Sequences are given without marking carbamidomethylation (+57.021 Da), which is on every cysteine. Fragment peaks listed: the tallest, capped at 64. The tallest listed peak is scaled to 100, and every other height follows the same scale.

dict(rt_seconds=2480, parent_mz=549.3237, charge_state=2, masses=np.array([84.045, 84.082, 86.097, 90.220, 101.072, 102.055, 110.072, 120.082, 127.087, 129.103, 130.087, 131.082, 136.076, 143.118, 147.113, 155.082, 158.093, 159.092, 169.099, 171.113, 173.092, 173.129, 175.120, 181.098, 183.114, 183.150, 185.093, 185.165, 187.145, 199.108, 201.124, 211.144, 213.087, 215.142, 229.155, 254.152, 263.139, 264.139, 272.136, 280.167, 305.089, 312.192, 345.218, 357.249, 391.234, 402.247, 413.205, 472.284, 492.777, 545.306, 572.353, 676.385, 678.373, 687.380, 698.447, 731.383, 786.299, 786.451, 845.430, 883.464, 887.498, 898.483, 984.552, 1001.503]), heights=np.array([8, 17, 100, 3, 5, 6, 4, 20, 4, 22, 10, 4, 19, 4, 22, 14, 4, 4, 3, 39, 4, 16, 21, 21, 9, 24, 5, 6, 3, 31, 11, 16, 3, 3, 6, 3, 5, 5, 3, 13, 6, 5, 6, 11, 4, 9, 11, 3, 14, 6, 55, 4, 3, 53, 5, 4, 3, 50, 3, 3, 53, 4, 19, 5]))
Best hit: IPTVDGLINR
Conf.: 99%
Chemical formula: C48H84N14O15
Theoretical neutral mass: 1096.6241 Da
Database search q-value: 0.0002
Protein's organism: Sordaria macrospora
Neutral mass: 1096.633 Da
Stretches of unproven order: G6-L7, I8-N9
Identified fragments: 86.097 immonium L/I | 143.118 internal-GL-CO | 158.093 y1-NH3 | 171.113 internal-GL | 173.129 internal-TV-CO | 175.120 y1 | 181.098 internal-PT-H2O | 183.114 internal-TV-H2O | 183.150 a2 | 199.108 internal-PT | 201.124 internal-TV | 211.144 b2 | 272.136 y2-NH3 | 312.192 b3 | 402.247 y3 | 413.205 internal-PTVD | 492.777 y9++ | 572.353 y5 | 687.380 y6 | 786.451 y7 | 887.498 y8 | 984.552 y9

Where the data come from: Biological source: Sordaria macrospora. Sample details: genotype: wild type; medium: SWG medium. Protein cleavage by trypsin. Instrument = Q Exactive HF; fragmentation = HCD.